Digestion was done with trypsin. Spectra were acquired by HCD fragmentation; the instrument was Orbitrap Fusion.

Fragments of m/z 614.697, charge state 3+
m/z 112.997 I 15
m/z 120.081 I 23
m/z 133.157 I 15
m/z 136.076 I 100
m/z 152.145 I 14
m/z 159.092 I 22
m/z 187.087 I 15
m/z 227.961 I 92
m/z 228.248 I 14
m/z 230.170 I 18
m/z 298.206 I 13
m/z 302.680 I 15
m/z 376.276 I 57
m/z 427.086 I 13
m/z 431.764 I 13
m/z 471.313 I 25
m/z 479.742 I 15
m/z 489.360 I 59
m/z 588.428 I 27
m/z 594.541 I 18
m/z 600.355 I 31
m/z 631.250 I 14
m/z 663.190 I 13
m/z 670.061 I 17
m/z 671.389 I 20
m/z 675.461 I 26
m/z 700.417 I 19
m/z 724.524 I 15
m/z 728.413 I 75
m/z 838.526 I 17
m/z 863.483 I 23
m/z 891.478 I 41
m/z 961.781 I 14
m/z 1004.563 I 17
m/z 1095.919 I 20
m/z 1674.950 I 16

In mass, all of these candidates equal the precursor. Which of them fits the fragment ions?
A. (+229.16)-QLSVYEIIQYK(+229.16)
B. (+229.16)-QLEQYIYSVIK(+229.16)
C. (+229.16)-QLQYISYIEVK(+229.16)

It's B: (+229.16)-QLEQYIYSVIK(+229.16). b and y ions that find a matching peak: 2 for A, 10 for B and 2 for C.

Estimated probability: 99%
Assignments: Y immonium = 136.076, cleaved tag = 230.170, y1 = 376.276, b2 = 471.313, y2 = 489.360, y3 = 588.428, b3 = 600.355, y4 = 675.461, a4 = 700.417, b4 = 728.413, y5 = 838.526, a5 = 863.483, b5 = 891.478, b6 = 1004.563